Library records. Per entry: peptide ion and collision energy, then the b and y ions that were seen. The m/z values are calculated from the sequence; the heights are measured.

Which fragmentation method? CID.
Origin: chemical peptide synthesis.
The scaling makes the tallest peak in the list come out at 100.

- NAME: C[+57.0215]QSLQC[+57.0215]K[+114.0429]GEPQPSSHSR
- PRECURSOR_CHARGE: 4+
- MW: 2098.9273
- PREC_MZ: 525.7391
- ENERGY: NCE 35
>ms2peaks
200.11:1.00 = y3 2+ / 243.62:5.00 = y4 2+ / 262.15:3.00 = y2 / 287.14:1.00 = y5 2+ / 289.10:14.00 = b2 / 299.15:2.00 = y8 3+ / 335.67:36.01 = y6 2+ / 376.13:6.00 = b3 / 399.21:6.00 = y3 / 441.88:12.00 = y11 3+ /
448.22:52.00 = y8 2+ / 486.24:20.00 = y4 / 489.21:24.00 = b4 / 495.23:27.00 = y12 3+ / 510.22:11.00 = b7 2+ / 512.74:17.00 = y9 2+ / 537.91:6.00 = y13 3+ / 538.73:3.00 = b8 2+ / 541.25:27.00 = y10 2+ / 573.27:11.00 = y5 /
575.61:9.00 = y14 3+ / 603.26:33.01 = b9 2+ / 604.62:34.01 = y15 3+ / 613.60:2.00 = b15 3+ / 617.27:17.00 = b5 / 642.61:3.00 = b16 3+ / 647.31:1.00 = y16 3+ / 651.78:9.00 = b10 2+ / 662.32:11.00 = y11 2+ / 670.33:100.00 = y6 /
715.81:22.00 = b11 2+ / 742.34:18.01 = y12 2+ / 777.30:6.00 = b6 / 798.39:4.00 = y7 / 806.37:4.00 = y13 2+ / 807.85:3.00 = b13 2+ / 895.44:3.00 = y8 / 1205.50:4.00 = b9

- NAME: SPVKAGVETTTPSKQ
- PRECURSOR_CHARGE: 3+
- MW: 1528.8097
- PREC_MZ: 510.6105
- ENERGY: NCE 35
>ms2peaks
147.08:2.13 = y1 / 185.09:2.13 = b2 / 230.13:6.38 = y4 2+ / 280.66:4.25 = y5 2+ / 284.16:4.25 = b3 / 331.18:2.13 = y6 2+ / 362.20:2.13 = y3 / 381.70:4.25 = y7 2+ / 384.72:8.51 = b8 2+ / 412.26:4.25 = b4 /
435.24:12.77 = b9 2+ / 446.22:6.38 = y8 2+ / 459.26:100.00 = y4 / 483.29:4.25 = b5 / 485.76:10.64 = b10 2+ / 495.76:8.51 = y9 2+ / 536.29:25.54 = b11 2+ / 560.30:27.66 = y5 / 623.84:2.13 = y12 2+ / 628.33:2.13 = b13 2+ /
639.38:6.38 = b7 / 661.35:10.64 = y6 / 673.37:10.64 = y13 2+ / 692.38:38.31 = b14 2+ / 762.40:6.38 = y7 / 768.43:8.51 = b8 / 869.47:4.25 = b9 / 1071.57:4.25 = b11

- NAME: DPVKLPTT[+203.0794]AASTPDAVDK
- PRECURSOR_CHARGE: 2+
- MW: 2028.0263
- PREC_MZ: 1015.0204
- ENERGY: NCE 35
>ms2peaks
312.16:8.00 = b3 / 432.25:8.00 = y4 / 440.25:11.00 = b4 / 553.33:42.99 = b5 / 644.33:16.00 = y6 / 650.39:1.00 = b6 / 745.37:6.00 = y7 / 751.43:1.00 = b7 / 795.40:2.00 = y14 2+ / 799.40:1.00 = b14 2+ /
832.40:8.00 = y8 / 834.92:2.00 = b15 2+ / 859.45:13.00 = y15 2+ / 884.45:3.00 = b16 2+ / 903.44:11.00 = y9 / 908.98:8.00 = y16 2+ / 941.97:2.00 = b17 2+ / 957.51:100.00 = y17 2+ / 974.48:13.00 = y10 / 1197.64:1.00 = b10 /
1278.61:2.00 = y11 / 1284.67:1.00 = b11 / 1385.72:3.00 = b12 / 1476.71:48.00 = y13 / 1589.79:12.00 = y14 / 1597.80:4.00 = b14 / 1717.89:2.00 = y15

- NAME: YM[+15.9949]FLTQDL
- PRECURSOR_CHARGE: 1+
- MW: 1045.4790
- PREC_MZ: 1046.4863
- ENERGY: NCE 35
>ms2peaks
311.11:3.00 = b2 / 458.17:18.01 = b3 / 476.24:5.00 = y4 / 571.26:29.00 = b4 / 589.32:7.00 = y5 / 672.31:21.00 = b5 / 736.39:43.99 = y6 / 800.36:49.00 = b6 / 915.39:100.00 = b7

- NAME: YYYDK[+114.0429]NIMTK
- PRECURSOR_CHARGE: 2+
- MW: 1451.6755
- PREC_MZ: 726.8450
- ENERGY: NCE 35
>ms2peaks
248.16:13.00 = y2 / 327.13:38.99 = b2 / 379.20:29.00 = y3 / 424.74:5.00 = y6 2+ / 482.25:3.00 = y7 2+ / 490.20:7.00 = b3 / 492.29:12.00 = y4 / 563.78:98.00 = y8 2+ / 605.22:16.00 = b4 / 606.33:36.01 = y5 /
645.31:22.00 = y9 2+ / 653.79:1.00 = b9 2+ / 847.36:14.00 = b5 / 848.47:47.00 = y6 / 961.41:6.00 = b6 / 963.49:54.00 = y7 / 1074.49:25.00 = b7 / 1126.56:100.00 = y8 / 1205.53:20.00 = b8 / 1289.62:4.00 = y9 /
1306.58:12.00 = b9

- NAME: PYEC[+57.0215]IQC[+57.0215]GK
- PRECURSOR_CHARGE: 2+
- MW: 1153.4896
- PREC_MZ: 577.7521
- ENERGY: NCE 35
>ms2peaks
204.13:4.00 = y2 / 261.12:28.00 = b2 / 364.16:24.00 = y3 / 390.17:22.00 = b3 / 447.69:2.00 = y7 2+ / 492.22:20.00 = y4 / 529.23:7.00 = y8 2+ / 550.20:14.00 = b4 / 605.31:15.00 = y5 / 663.28:9.00 = b5 /
765.34:50.98 = y6 / 791.34:11.00 = b6 / 894.38:100.00 = y7 / 951.37:4.00 = b7 / 1008.39:2.00 = b8 / 1057.44:29.00 = y8

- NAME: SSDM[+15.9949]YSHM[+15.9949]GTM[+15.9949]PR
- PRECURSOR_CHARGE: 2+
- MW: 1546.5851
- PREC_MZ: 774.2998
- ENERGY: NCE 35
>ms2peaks
577.28:50.00 = y5 / 629.75:100.00 = y10 2+ / 687.23:50.00 = b6 / 724.31:100.00 = y6 / 824.29:50.00 = b7 / 861.37:75.00 = y7 / 948.40:75.00 = y8 / 971.32:50.00 = b8